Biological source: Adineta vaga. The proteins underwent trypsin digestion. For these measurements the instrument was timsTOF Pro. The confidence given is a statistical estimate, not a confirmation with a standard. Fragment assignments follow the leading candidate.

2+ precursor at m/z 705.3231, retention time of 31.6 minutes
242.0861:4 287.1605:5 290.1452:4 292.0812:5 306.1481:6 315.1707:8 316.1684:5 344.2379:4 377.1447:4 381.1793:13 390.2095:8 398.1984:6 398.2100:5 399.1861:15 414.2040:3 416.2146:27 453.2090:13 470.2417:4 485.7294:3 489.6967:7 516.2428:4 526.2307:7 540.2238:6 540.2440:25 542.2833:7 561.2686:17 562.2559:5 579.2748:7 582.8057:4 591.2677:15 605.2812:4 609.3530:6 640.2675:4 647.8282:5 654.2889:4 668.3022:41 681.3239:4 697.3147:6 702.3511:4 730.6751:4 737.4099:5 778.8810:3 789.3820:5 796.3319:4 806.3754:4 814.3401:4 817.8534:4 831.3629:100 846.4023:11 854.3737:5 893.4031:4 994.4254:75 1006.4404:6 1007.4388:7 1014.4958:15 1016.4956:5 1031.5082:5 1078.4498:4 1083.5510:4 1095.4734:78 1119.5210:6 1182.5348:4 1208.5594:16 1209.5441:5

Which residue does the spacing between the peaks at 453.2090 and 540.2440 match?
A gap of 87.0350 fits serine (S), residue mass 87.0320.

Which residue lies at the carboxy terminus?
R, that is, arginine.

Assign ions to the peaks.
831.3629,y6
1095.4734,y8
994.4254,y7
668.3022,y5
416.2146,b4
540.2440,y4
561.2686,b5-18
1208.5594,y9
399.1861,b4-17
453.2090,y3
315.1707,b3
579.2748,b5
398.1984,b4-18
562.2559,b5-17
1078.4498,y8-17
814.3401,y6-17
290.1452,y2

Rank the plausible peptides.
SNITYYQSYDR, 99%